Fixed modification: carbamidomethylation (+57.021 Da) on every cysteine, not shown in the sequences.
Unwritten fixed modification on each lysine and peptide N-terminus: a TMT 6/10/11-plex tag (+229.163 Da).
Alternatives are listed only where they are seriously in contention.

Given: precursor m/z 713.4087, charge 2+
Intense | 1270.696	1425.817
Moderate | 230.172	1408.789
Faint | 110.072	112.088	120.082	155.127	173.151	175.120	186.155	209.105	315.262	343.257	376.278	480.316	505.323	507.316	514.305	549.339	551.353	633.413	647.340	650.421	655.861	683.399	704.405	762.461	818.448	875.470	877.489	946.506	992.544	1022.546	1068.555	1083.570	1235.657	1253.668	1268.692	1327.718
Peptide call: IHAGPSEEK (prob. 0.90)
Modified residues: only the fixed ones
Chemical formula: C57[13C]8H106N14[15N]2O19
Calculated monoisotopic mass: 1424.8029 Da
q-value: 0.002
Marked peaks:
ion	m/z
prec	1425.82
whole tag	230.17
y1	376.28
y6	875.47
prec-18^2+	704.41
b1	343.26
immonium H	110.07
y7	946.51
a1	315.26
b2	480.32
y8	1083.57
y2	505.32
y5	818.45
b3	551.35

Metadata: The sample originates from Cupriavidus necator H16. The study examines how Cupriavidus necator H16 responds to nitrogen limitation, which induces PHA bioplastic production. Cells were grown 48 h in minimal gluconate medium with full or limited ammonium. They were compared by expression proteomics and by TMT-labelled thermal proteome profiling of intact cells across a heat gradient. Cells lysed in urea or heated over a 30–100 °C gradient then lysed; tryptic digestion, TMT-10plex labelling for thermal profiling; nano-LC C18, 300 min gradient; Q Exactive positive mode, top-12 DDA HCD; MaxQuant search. Conditions of this sample: strain: H16; material: cells. Proteolytic enzyme: trypsin. The peptides were measured on Q Exactive. Processing: isotope clusters collapsed and converted to charge 1; other peaks left as measured.